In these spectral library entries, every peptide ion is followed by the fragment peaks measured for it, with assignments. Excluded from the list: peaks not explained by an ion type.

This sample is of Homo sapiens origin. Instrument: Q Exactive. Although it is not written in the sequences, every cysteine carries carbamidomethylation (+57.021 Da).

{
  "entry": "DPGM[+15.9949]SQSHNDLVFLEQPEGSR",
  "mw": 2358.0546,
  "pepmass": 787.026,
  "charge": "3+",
  "mass_to_charge": [175.118, 185.092, 213.086, 216.099, 219.148, 243.133, 247.144, 273.138, 319.172, 448.214, 485.687, 528.234, 543.200, 545.269, 599.741, 649.278, 655.317, 656.298, 673.329, 686.848, 695.365, 722.810, 723.323, 802.368, 915.450, 1062.523, 1085.398, 1161.590, 1198.485, 1233.550, 1297.540, 1389.706],
  "abundance": [19, 14, 6, 10, 14, 6, 12, 10, 12, 6, 14, 14, 65, 100, 61, 28, 7, 9, 38, 9, 8, 23, 11, 63, 49, 86, 18, 14, 16, 10, 26, 8],
  "label": ["y1", "a2", "b2", "y4-NH3++", "VF-CO internal", "LE internal", "VF internal", "y5++", "y3", "y4", "b9++", "y5-NH3", "b10++", "y5", "b11++", "b12++", "y6-H2O", "y6-NH3", "y6", "y12-NH3++", "y12++", "b13++", "b13++ isotope", "y7", "y8", "y9", "b10", "y10", "b11", "b12-CH4SO", "b12", "y12"]
}
Confidence: secure, 99%

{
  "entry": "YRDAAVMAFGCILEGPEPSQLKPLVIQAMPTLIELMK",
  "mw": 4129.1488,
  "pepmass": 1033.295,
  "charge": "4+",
  "mass_to_charge": [284.124, 310.210, 313.150, 365.128, 391.236, 426.235, 472.780, 520.282, 541.759, 554.328, 621.773, 648.348, 652.326, 676.343, 807.384, 878.417, 944.545, 1025.499, 1075.575, 1082.510, 1125.649, 1126.142, 1146.630, 1238.708, 1242.543, 1267.219, 1323.233, 1327.630, 1331.733, 1332.226, 1355.616, 1356.636, 1357.643, 1387.778, 1468.714, 1469.696, 1597.735, 1654.758, 1696.981],
  "abundance": [11, 10, 10, 8, 9, 14, 12, 19, 8, 28, 15, 10, 14, 28, 32, 48, 100, 24, 24, 14, 17, 38, 35, 48, 24, 60, 13, 14, 23, 56, 18, 14, 18, 18, 23, 17, 29, 32, 43],
  "label": ["EGP internal", "PLV internal", "PSQ internal", "FGC internal", "y3", "PSQL internal", "y8++", "y4", "b10++", "PSQLK internal", "b11++", "a6", "PEPSQL internal", "b6", "b7", "b8", "y8", "b9", "y9", "b10", "y20++", "y20++ isotope", "y10", "y22++", "b11", "y23++", "y24-NH3++", "a12", "y24++", "y24++ isotope", "b12", "b12 isotope", "b12 2nd isotope", "y12", "b13", "b13 isotope", "b14", "b15", "y15"]
}
Confidence: secure, 99%

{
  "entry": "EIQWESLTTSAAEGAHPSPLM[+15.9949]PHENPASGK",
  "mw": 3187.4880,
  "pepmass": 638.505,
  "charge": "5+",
  "mass_to_charge": [225.122, 242.149, 243.133, 291.166, 298.118, 316.129, 353.181, 371.192, 444.187, 459.255, 468.731, 539.261, 542.252, 573.294, 581.612, 624.628, 647.312, 648.306, 671.986, 686.316, 700.994, 707.361, 734.679, 739.358, 755.339, 768.354, 773.347, 807.890, 808.381, 871.919, 936.449, 971.948, 972.462, 1050.986],
  "abundance": [33, 14, 27, 26, 22, 21, 77, 38, 12, 22, 57, 38, 23, 13, 21, 20, 35, 94, 63, 12, 100, 18, 67, 88, 22, 33, 23, 16, 22, 20, 86, 17, 20, 18],
  "label": ["b2-H2O", "IQ internal", "b2", "y3", "WE-H2O internal", "WE internal", "b3-H2O", "b3", "QWE internal", "y5", "y9++", "b4-H2O", "y10++", "y6", "y17+++", "y18+++", "y12++", "y19+++", "y20+++", "b5", "y21+++", "y14-CH4SO++", "y22+++", "y14++", "b6-H2O", "y23+++", "b6", "y15++", "y15++ isotope", "y17++", "y9", "y19++", "y19++ isotope", "y21++"]
}
Confidence: secure, 99%